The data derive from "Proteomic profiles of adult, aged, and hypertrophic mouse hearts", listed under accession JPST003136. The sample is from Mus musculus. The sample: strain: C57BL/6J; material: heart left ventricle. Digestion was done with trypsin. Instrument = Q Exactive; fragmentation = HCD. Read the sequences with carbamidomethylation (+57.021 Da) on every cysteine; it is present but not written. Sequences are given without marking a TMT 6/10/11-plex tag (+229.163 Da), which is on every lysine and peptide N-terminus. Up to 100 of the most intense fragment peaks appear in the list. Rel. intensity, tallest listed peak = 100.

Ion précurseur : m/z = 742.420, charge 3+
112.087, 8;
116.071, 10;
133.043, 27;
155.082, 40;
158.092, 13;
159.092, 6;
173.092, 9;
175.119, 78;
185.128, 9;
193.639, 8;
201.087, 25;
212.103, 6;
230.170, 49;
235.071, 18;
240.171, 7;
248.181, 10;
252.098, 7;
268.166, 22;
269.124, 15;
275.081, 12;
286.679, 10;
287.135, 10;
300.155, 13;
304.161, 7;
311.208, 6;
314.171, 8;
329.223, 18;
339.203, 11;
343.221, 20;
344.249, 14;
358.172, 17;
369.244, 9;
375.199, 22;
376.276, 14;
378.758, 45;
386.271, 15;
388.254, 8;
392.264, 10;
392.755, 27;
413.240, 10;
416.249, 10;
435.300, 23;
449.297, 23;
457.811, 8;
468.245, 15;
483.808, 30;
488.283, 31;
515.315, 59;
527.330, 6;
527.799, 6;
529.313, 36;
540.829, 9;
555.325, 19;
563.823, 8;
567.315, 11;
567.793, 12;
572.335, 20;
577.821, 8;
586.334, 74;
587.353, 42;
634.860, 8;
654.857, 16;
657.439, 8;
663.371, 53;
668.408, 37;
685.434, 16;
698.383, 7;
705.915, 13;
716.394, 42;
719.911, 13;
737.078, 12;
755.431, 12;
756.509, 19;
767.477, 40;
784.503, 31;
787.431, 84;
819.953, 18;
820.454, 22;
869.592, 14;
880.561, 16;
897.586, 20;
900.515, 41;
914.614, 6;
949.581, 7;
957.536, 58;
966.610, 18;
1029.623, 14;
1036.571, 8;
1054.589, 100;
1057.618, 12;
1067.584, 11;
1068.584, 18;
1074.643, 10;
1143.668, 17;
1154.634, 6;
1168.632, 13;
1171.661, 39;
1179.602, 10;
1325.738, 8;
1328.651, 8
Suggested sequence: RWLVLCNPGLAEVIAER (0.99)
Mods: only the fixed ones; Chemical formula: C97[13C]4H166N27[15N]O26S; Monoisotopic mass: 2224.2353 Da; Intensity explained: 77%; Bonds covered: 16 of 16; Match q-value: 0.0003; From protein: Glycogen phosphorylase, muscle form (Pygm, Q9WUB3); Protein's organism: Mus musculus; Order not fixed by the main ion series: none
Fragment ions:
immonium R-NH3: 112.09
immonium C(cam): 133.04
int PG: 155.08
y1-NH3: 158.09
immonium W: 159.09
int AE-CO: 173.09
y1: 175.12
int LA: 185.13
b1++: 193.64
int AE: 201.09
int NP: 212.10
cleaved tag: 230.17
int PGL: 268.17
int NPG: 269.12
int CN: 275.08
b2++: 286.68
y2-NH3: 287.14
int AEV: 300.16
y2: 304.16
int LAE: 314.17
int PGLA: 339.20
b3++: 343.22
y3-NH3: 358.17
y3: 375.20
b1: 386.27
b4++: 392.76
int LAEV: 413.24
b5++: 449.30
int PGLAE: 468.25
y4: 488.28
y10++: 527.80
b6++: 529.31
b2-NH3: 555.33
int PGLAEV: 567.32
b7-NH3++: 577.82
b7++: 586.33
y5: 587.35
b8++: 634.86
b9-NH3++: 654.86
a3: 657.44
b9++: 663.37
b3-NH3: 668.41
b3: 685.43
y6-H2O: 698.38
y6: 716.39
b10++: 719.91
b11++: 755.43
a4: 756.51
b4-NH3: 767.48
b4: 784.50
y7: 787.43
b12++: 819.95
b12++ iso1: 820.45
a5: 869.59
b5-NH3: 880.56
b5: 897.59
y8: 900.52
y9: 957.54
a6: 1029.62
y10-H2O: 1036.57
y10: 1054.59
b6: 1057.62
a7: 1143.67
b7-NH3: 1154.63
y11: 1168.63
b7: 1171.66
b9: 1325.74
y12: 1328.65